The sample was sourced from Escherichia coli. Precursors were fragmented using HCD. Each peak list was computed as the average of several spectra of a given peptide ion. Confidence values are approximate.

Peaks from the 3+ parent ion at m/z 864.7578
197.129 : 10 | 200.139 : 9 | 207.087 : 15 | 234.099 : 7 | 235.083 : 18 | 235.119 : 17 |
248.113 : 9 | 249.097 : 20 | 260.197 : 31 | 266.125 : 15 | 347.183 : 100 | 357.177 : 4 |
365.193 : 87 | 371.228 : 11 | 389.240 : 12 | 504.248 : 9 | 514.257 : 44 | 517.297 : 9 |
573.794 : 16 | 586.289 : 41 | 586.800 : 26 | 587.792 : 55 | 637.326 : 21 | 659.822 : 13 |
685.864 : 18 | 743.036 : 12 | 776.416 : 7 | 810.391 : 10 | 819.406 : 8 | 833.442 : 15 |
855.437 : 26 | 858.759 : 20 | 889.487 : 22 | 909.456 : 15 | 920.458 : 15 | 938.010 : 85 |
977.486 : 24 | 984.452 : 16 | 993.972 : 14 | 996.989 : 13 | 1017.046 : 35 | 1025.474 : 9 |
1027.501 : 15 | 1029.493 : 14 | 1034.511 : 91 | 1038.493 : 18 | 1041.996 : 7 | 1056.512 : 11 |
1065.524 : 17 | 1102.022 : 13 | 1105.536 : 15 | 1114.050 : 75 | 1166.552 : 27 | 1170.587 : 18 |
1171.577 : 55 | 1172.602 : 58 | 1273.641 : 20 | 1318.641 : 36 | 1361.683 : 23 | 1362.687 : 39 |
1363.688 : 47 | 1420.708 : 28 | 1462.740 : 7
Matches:
* HNLPHNSLN(+0.98)FVFHGGSGSTAQEIK (prob. 0.55)
* HNLPHN(+0.98)SLNFVFHGGSGSTAQEIK (prob. 0.35)
* HN(+0.98)LPHNSLNFVFHGGSGSTAQEIK (prob. 0.10)
The fragments leave the site open.
Protein's organism: Escherichia coli
Fragment annotation, assuming the first:
- 234.099: b2-18
- 235.083: b2-17
- 235.119: int PH
- 260.197: y2
- 347.183: b3-18
- 357.177: b6^2
- 365.193: b3
- 371.228: y3-18
- 389.240: y3
- 517.297: y4
- 586.289: y12^2
- 586.800: y12^2 isotope
- 659.822: y13^2
- 776.416: y7
- 833.442: y8
- 858.759: precursor-18^3
- 920.458: y9
- 977.486: y10
- 993.972: b19-18^2
- 1029.493: b20-18^2
- 1034.511: y11
- 1038.493: b20^2
- 1105.536: y21-18^2
- 1171.577: y12
- 1318.641: y13